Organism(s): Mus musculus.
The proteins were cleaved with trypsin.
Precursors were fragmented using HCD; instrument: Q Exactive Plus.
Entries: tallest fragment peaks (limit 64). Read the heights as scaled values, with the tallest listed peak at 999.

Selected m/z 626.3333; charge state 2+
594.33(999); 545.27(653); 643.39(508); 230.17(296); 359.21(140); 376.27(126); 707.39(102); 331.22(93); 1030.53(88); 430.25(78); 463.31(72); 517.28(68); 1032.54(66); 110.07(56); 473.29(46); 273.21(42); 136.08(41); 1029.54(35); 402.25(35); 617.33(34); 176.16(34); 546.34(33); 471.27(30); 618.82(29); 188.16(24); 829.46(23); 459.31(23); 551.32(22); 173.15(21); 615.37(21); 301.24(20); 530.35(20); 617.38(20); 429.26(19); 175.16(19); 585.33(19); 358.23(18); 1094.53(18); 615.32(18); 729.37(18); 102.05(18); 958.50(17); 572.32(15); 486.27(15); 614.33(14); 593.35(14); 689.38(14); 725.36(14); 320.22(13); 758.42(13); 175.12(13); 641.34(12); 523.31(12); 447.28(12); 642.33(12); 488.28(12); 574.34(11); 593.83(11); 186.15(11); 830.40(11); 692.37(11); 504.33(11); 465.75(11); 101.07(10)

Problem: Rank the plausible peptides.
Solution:
1. (+229.16)-EADPM(+15.99)SK(+229.16) | 0.99

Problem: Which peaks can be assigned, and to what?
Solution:
102.05 → E immonium
230.17 → cleaved tag
331.22 → a1
359.21 → b1
376.27 → y1
402.25 → a2
430.25 → b2
463.31 → y2
517.28 → a3
545.27 → b3
546.34 → y3-CH4SO
594.33 → precursor-CH4SO++
614.33 → a4
617.33 → precursor-H2O++
642.33 → b4
643.39 → y4-CH4SO
689.38 → y4-H2O
707.39 → y4
725.36 → b5-CH4SO
758.42 → y5-CH4SO
829.46 → y6-CH4SO

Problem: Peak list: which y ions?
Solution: y1, y2 and y4.

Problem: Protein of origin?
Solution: Synaptobrevin homolog YKT6 (Ykt6, Q9CQW1), residues 135 to 141.

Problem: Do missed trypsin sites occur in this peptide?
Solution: Zero missed sites.

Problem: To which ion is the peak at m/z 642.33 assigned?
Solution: The peak at m/z 642.33 belongs to b4, i.e. the first 4 residues (EADP), charge 1+.